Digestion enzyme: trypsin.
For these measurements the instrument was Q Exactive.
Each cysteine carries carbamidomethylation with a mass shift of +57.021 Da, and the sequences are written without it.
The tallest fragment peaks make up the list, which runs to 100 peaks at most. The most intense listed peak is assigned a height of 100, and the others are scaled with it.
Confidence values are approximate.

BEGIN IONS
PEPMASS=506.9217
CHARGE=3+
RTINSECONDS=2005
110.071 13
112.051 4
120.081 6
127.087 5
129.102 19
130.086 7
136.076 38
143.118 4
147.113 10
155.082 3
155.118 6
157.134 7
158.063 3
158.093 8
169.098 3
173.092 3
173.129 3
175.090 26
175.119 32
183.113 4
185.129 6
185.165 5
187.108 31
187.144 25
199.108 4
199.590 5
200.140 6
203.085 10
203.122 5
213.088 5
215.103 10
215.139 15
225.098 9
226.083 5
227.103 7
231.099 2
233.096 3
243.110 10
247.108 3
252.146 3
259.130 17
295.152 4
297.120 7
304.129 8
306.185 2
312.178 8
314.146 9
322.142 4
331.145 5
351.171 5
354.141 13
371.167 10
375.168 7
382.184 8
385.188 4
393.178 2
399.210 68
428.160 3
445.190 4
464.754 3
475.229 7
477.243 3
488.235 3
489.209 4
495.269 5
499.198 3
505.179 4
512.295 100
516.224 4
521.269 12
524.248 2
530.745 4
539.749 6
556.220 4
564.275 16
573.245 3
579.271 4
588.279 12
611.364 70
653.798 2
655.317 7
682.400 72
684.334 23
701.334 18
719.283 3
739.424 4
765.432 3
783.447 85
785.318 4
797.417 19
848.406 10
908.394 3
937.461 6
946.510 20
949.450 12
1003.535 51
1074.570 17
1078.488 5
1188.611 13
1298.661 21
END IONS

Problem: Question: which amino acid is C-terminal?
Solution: The residue is arginine (R).

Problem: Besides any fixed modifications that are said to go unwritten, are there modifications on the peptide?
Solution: No, none to report.

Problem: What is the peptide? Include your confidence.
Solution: MAQNAGYTAVISHR (near certain, 99%)

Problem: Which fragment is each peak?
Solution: 175.119 -> y1, 312.178 -> y2, 399.210 -> y3, 512.295 -> y4, 611.364 -> y5, 306.185 -> y5++, 682.400 -> y6, 783.447 -> y7, 946.510 -> y8, 1003.535 -> y9, 1074.570 -> y10, 1188.611 -> y11, 203.085 -> b2, 331.145 -> b3, 445.190 -> b4, 516.224 -> b5, 573.245 -> b6, 908.394 -> b9, 158.093 -> y1-NH3, 295.152 -> y2-NH3, 382.184 -> y3-NH3, 495.269 -> y4-NH3, 765.432 -> y7-H2O, 464.754 -> y8-H2O++, 1298.661 -> y12-H2O, 428.160 -> b4-NH3, 499.198 -> b5-NH3, 556.220 -> b6-NH3, 719.283 -> b7-NH3, 175.090 -> a2, 155.082 -> internal TA-H2O, 173.092 -> internal TA, 225.098 -> internal SH, 243.110 -> internal QN, 304.129 -> internal GYT-H2O, 314.146 -> internal AQN, 322.142 -> internal GYT, 371.167 -> internal QNAG, 393.178 -> internal AGYT, 110.071 -> immonium H, 136.076 -> immonium Y
Apparently also in the isolation window: DVMPETFHSSNTR, charge 3, m/z 507.57; its peaks: 215.103 -> b2, 477.243 -> y4, 564.275 -> y5, 701.334 -> y6, 848.406 -> y7, 949.450 -> y8, 1078.488 -> y9